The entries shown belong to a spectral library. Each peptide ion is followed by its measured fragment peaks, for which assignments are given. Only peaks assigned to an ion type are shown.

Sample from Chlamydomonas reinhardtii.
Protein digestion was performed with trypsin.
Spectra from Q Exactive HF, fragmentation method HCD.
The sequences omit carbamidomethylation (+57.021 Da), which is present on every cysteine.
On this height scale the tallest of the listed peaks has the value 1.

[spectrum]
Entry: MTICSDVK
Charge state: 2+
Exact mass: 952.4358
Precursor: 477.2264
104.05 [1.000] <imm(M)>; 608.27 [0.744] <y5>; 205.10 [0.738] <a2>; 246.18 [0.706] <y2>; 721.35 [0.679] <y6>
363.10 [0.492] <int. CSD>; 129.10 [0.470] <y1-H2O>; 822.40 [0.454] <y7>; 147.11 [0.436] <y1>; 233.10 [0.373] <b2>
215.08 [0.289] <b2-H2O>; 448.24 [0.256] <y4>; 130.09 [0.180] <y1-NH3>; 133.04 [0.146] <imm(C(cam))>; 462.16 [0.138] <int. CSDV>
328.17 [0.124] <b3-H2O>; 345.09 [0.113] <int. CSD-H2O>; 228.17 [0.070] <y2-H2O>
Confidence: 0.99